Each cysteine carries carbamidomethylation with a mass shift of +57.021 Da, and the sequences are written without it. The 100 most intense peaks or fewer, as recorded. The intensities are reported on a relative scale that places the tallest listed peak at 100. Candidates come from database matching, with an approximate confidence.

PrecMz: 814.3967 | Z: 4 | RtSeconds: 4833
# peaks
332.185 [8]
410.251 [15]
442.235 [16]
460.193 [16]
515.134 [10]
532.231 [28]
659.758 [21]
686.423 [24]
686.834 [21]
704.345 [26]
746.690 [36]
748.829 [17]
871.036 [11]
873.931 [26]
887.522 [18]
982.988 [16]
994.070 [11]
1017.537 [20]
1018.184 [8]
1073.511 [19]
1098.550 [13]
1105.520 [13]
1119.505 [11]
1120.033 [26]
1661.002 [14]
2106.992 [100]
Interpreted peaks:
686.423 → y6
704.345 → y12^2
746.690 → b20^3
873.931 → b16^2
1017.537 → y9
1119.505 → b20^2
2106.992 → b19
Plausible peptides:
#1 FLLIHGSGDDNVHVQNTMQMMEALIQANK (low)

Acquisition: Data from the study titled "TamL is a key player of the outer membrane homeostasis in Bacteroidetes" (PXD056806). In terms of species, the sample is from Flavobacterium johnsoniae. The sample: medium: CYE medium. The enzyme used for digestion was trypsin. Instrument: timsTOF Pro.